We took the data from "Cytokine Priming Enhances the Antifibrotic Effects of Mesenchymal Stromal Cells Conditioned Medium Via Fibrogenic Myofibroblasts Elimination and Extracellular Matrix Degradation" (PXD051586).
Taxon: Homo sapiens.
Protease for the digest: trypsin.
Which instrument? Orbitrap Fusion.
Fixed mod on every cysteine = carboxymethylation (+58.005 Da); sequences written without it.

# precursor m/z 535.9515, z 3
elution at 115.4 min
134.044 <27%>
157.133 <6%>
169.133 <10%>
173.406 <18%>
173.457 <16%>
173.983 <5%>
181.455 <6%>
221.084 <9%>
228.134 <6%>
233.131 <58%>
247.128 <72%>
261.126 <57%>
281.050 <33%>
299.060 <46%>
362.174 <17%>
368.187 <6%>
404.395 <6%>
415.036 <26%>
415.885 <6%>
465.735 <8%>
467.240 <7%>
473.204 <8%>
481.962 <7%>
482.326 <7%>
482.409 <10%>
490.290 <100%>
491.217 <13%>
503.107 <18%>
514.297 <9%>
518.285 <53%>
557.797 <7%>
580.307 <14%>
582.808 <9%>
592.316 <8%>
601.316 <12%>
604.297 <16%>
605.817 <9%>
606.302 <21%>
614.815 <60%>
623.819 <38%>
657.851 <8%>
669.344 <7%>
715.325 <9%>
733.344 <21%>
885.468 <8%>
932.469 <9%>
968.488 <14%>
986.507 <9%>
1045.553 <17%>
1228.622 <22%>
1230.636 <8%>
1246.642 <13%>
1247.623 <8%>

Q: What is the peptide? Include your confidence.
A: M[Oxidation]LTELEKALNSIID
Reliability: near certain

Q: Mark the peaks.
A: 134.044 y1, 247.128 y2, 261.126 b2, 362.174 b3, 491.217 b4, 604.297 b5, 733.344 b6, 932.469 b8, 1045.553 b9, 580.307 b10(2+), 1246.642 b11, 623.819 b11(2+), 473.204 b4-18, 669.344 b6-64, 715.325 b6-18, 1228.622 b11-18, 614.815 b11-18(2+), 233.131 a2, 228.134 internal-LN

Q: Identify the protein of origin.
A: Protein S100-A8 (S100A8, P05109), residues 1 to 14.

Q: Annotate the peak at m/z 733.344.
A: It is b6 at m/z 733.344: the first 6 residues (MLTELE), charge 1+.

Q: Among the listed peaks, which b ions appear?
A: b2, b3, b4, b5, b6, b8, b9, b10 and b11.